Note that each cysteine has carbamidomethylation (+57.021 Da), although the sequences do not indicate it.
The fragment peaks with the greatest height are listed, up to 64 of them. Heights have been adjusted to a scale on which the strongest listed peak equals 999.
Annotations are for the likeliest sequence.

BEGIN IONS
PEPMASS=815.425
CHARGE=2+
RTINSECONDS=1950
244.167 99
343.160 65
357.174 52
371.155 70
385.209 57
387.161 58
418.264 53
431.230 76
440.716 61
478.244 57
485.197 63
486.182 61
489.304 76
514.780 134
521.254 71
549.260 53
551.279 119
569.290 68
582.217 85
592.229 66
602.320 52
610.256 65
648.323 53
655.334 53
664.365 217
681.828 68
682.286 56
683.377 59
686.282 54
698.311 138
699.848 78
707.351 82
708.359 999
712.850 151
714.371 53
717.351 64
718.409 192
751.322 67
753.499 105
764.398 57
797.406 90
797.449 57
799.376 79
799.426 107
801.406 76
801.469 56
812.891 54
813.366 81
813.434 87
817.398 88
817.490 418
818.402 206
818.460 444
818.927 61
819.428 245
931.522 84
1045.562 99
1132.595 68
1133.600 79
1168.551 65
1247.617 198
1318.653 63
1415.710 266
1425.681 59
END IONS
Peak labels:
m/z 371.155: int PADS
m/z 418.264: y4
m/z 485.197: int PADSN
m/z 489.304: y5
m/z 514.780: y11-NH3++
m/z 699.848: y15-NH3++
m/z 708.359: y15++
m/z 718.409: y8
m/z 813.366: b8
m/z 817.490: y9
m/z 931.522: y10
m/z 1045.562: y11
m/z 1132.595: y12
m/z 1133.600: y12 isotope
m/z 1247.617: y13
m/z 1318.653: y14
m/z 1415.710: y15
Putative peptide: TLPADSNNVASAAGITK
Posterior probability: 0.99
Modifications: none; Theoretical neutral mass: 1628.8370 Da; Share of listed intensity explained: 42%; Backbone bonds with an ion: 10 of 16; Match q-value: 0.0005; Neutral mass: 1628.835 Da; Order taken from the database: T1-L2, A10-A12, G14-K17

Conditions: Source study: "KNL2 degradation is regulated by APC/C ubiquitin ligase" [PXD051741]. The sample was prepared from Arabidopsis thaliana. Sample details: extract: IgG bead affinity purification, in-gel tryptic digest. Cleavage enzyme: trypsin. Analysis was carried out on maXis.